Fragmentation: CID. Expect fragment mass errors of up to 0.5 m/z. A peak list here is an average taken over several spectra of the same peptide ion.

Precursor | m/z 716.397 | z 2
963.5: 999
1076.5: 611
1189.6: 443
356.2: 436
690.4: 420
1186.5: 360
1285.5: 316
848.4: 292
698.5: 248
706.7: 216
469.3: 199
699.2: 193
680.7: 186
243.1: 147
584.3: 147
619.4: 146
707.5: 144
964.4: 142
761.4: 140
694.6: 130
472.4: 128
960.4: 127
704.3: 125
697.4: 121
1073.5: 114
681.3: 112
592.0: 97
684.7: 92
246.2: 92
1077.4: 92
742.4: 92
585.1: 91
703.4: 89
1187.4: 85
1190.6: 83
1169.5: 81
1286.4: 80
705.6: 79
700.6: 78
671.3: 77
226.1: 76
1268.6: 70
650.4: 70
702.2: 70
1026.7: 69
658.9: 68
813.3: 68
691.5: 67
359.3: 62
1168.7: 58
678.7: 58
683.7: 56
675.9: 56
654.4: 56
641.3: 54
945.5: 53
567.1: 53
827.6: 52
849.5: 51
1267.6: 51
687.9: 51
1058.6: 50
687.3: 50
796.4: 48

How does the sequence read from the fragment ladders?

The neutral mass is 1430.779 Da for the 2+ precursor at m/z 716.397.

With water plus a proton (19.018) as the starting point, the y ladder from the C-terminus reads:
y2 246.2: +227.2 = a gap that fits A + R, or K/Q + V, or L/I + N (order open)
y3 359.3: +113.1 = L/I
y4 472.4: +113.1 = L/I
y5 619.4: +147.0 = a gap consistent with F, or M(+15.99)
y6 690.4: +71.0 = A
y7 761.4: +71.0 = A
y8 848.4: +87.0 = S
y9 963.5: +115.1 = D
y10 1076.5: +113.0 = L/I
y11 1189.6: +113.1 = L/I
MH+ minus the last y ion: 242.2 = a gap that fits E + L/I, or K/Q + N (order open)

b-ion ladder, read starting at the N-terminus, from a single proton (1.007):
b2 243.1: +242.1 = a gap that fits E + L/I, or K/Q + N (order open)
b3 356.2: +113.1 = L/I
b4 469.3: +113.1 = L/I
b5 584.3: +115.0 = D
b6 671.3: +87.0 = S
b7 742.4: +71.1 = A
b8 813.3: +70.9 = A
b9 960.4: +147.1 = a gap consistent with F, or M(+15.99)
b10 1073.5: +113.1 = L/I
b11 1186.5: +113.0 = L/I
b12 1285.5: +99.0 = V
Taking water and the last b ion from MH+ leaves 128.3 = K/Q

What the steps support is {242.1}LLDSAA{147.1}LLV(K/Q); they leave the rest open. L is written for L/I.

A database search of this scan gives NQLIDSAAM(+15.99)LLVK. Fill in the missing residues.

242.1 Da is NQ, whose residues add up to 242.102.
147.1 Da is M(+15.99), whose residues add up to 147.035.
Its calculated mass is 1430.780 Da, and the precursor gives 1430.779.

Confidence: 99%
Annotated peaks:
m/z 246.2: y2+
m/z 359.3: y3+
m/z 472.4: y4+
m/z 619.4: y5+
m/z 690.4: y6+
m/z 761.4: y7+
m/z 848.4: y8+
m/z 963.5: y9+
m/z 1076.5: y10+
m/z 1189.6: y11+
m/z 243.1: b2+
m/z 356.2: b3+
m/z 469.3: b4+
m/z 584.3: b5+
m/z 671.3: b6+
m/z 742.4: b7+
m/z 813.3: b8+
m/z 960.4: b9+
m/z 1073.5: b10+
m/z 1186.5: b11+
m/z 1285.5: b12+
m/z 945.5: y9-H2O+
m/z 1058.6: y10-H2O+
m/z 650.4: y12-H2O++
m/z 226.1: b2-NH3+
m/z 654.4: b6-NH3+
m/z 796.4: b8-NH3+
m/z 1168.7: b11-H2O+
m/z 1169.5: b11-NH3+
m/z 1267.6: b12-H2O+
m/z 1268.6: b12-NH3+
m/z 691.5: y6+ iso1
m/z 849.5: y8+ iso1
m/z 964.4: y9+ iso1
m/z 1077.4: y10+ iso1
m/z 1187.4: b11+ iso1
m/z 1190.6: y11+ iso1
m/z 1286.4: b12+ iso1